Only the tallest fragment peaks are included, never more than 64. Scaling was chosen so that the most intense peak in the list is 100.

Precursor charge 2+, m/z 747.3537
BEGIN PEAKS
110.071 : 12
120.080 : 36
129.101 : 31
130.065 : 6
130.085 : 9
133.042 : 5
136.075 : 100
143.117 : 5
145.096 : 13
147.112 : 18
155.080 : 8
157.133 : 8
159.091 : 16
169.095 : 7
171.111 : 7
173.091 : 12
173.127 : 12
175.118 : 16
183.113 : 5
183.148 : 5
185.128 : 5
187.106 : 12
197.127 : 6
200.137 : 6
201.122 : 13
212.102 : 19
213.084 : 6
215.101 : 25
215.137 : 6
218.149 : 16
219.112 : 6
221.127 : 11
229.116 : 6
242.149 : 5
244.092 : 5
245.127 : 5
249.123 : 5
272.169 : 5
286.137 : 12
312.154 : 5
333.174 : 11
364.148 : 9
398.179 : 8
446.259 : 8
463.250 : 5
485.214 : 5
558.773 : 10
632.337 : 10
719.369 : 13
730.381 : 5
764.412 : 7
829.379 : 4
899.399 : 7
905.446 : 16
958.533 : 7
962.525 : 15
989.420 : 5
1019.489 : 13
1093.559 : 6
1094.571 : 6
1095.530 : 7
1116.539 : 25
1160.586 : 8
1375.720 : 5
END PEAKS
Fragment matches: [(147.112, "y1"), (218.149, "y2"), (333.174, "y3"), (446.259, "y4"), (632.337, "y5"), (719.369, "y6"), (905.446, "y7"), (1019.489, "y8"), (1116.539, "y9"), (558.773, "y9²⁺"), (215.101, "b2"), (129.101, "y1-H2O"), (130.085, "y1-NH3"), (200.137, "y2-H2O"), (201.122, "y2-NH3"), (187.106, "a2"), (212.102, "int PN"), (229.116, "int ID"), (398.179, "int PNW"), (485.214, "int PNWS"), (136.075, "immonium Y"), (159.091, "immonium W")]
Sequence: VDYPNWSWIDAK - 0.99
Mods: none | Monoisotopic mass: 1492.6987 Da | Share of listed intensity explained: 54% | Cleavages seen: 10 of 11 | Neutral mass: 1492.693 Da

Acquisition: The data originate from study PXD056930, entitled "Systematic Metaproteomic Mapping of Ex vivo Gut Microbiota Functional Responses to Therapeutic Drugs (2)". Experimental condition: organism: human gut metagenome; material: feces (ex vivo cultured gut microbiota). Enzymatic digestion was performed using trypsin. Spectra were acquired by HCD fragmentation; the instrument was Orbitrap Exploris 480.